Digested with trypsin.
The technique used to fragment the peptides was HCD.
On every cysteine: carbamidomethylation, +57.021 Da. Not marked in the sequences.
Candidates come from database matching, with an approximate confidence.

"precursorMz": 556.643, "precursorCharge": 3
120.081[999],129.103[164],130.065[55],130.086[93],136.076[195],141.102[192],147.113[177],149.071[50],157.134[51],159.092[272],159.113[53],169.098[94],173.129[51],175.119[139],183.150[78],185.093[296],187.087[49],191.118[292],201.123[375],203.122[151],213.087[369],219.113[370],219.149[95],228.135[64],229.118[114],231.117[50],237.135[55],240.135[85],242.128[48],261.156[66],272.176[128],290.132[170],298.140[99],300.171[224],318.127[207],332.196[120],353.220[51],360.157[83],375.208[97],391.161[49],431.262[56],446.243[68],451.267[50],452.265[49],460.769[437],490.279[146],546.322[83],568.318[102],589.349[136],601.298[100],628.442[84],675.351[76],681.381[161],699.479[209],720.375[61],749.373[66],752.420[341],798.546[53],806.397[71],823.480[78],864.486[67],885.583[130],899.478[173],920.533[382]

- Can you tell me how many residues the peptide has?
  15 residues in total.

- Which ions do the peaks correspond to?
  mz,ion
120.081,immonium F
129.103,y1-H2O
130.086,y1-NH3
147.113,y1
159.092,immonium W
191.118,a2
219.113,b2
240.135,int PAA
261.156,y2
332.196,b3
353.220,int PAAI
431.262,y4
446.243,y12+++
460.769,y9++
490.279,int PAAIH
568.318,y5
589.349,int PAAIHV
823.480,y8
920.533,y9

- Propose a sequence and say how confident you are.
    FALWMVPAAIHVANK [99%]
Probably co-isolated: DLSVAGLVIVK/2 at m/z 557.35, with b2 229.118, y6 628.442, y7 699.479, y8 798.546, y9 885.583